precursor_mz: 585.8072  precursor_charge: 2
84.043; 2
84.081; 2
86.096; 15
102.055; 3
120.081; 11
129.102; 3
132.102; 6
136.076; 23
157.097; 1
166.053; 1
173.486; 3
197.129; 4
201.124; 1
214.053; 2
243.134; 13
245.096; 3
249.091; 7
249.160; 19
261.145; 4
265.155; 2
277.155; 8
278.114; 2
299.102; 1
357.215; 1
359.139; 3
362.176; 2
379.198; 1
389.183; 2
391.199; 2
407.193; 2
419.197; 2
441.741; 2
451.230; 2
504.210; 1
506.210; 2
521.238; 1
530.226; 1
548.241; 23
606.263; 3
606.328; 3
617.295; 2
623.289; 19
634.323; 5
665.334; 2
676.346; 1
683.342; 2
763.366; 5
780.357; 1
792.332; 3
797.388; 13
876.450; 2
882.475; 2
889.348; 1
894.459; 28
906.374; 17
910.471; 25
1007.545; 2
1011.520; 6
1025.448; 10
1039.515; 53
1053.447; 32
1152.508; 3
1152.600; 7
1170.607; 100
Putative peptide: YIDKYNIEL
Estimated confidence: 99%
Competing matches: none in contention
Mods: none
Chemical formula: C55H83N11O17
Theoretical neutral mass: 1169.5968 Da
Precursor mass error: +2.6 ppm
Explained intensity: 64%
Backbone bonds with an ion: 6 of 8
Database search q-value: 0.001
Order taken from the database: D3-Y5
Peak assignments: 132.102: y1, 261.145: y2, 894.459: y7, 1007.545: y8, 277.155: b2, 683.342: b5, 797.388: b6, 910.471: b7, 1039.515: b8, 243.134: y2-H2O, 876.450: y7-H2O, 665.334: b5-H2O, 780.357: b6-NH3, 249.160: a2, 882.475: a7, 1011.520: a8, 1170.607: prec, 278.114: int. YN, 357.215: int. IDK, 391.199: int. YNI, 407.193: int. DKY, 521.238: int. DKYN, 84.081: K-NH3 immonium, 86.096: L/I immonium, 102.055: E immonium, 136.076: Y immonium

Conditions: The sample originates from Homo sapiens. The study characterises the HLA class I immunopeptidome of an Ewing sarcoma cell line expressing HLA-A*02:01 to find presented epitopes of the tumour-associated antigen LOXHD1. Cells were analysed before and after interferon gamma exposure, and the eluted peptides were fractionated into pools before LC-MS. Recorded for this sample: run type: fraction series; strain: SK-N-MC expressing HLA-A*02:01; material: cells; health: Ewing sarcoma; treatment: untreated; extract: HLA class I peptides (bb7.2 immunoprecipitation); fraction: 3. Take into account that no protease digestion was applied to these peptides. Mass spectrometer used: Orbitrap Fusion.